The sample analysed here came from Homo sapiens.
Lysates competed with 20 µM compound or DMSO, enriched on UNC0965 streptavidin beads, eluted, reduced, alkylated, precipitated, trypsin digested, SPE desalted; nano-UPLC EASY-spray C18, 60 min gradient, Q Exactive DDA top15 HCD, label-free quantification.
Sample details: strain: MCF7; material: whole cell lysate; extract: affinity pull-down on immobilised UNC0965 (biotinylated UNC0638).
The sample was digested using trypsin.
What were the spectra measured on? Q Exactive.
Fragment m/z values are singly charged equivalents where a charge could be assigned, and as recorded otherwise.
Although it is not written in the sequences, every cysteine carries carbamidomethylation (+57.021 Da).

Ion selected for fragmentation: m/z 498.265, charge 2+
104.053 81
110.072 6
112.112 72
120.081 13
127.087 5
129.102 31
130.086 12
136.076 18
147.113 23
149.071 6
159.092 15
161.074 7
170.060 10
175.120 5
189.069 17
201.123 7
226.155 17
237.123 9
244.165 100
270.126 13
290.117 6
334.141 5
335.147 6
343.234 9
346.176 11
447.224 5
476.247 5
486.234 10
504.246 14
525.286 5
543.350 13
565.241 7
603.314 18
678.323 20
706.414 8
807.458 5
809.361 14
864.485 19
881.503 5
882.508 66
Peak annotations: 147.11 y1 +K, 244.17 y2 +P, 343.23 y3 +V, 543.35 y5 +SL, 706.41 y6 +Y, 807.46 y7 +T, 864.49 y8 +G, 189.07 b2 +MG, 290.12 b3 +T, 129.10 y1-H2O, 130.09 y1-NH3, 226.16 y2-H2O, 161.07 a2, 201.12 SL internal, 104.05 immonium M, 136.08 immonium Y
Candidate peptides:
  MGTYSLVPK	99%
Chemical formula: C45H74N10O13S
Intensity explained: 52%
Bond coverage: 7 of 8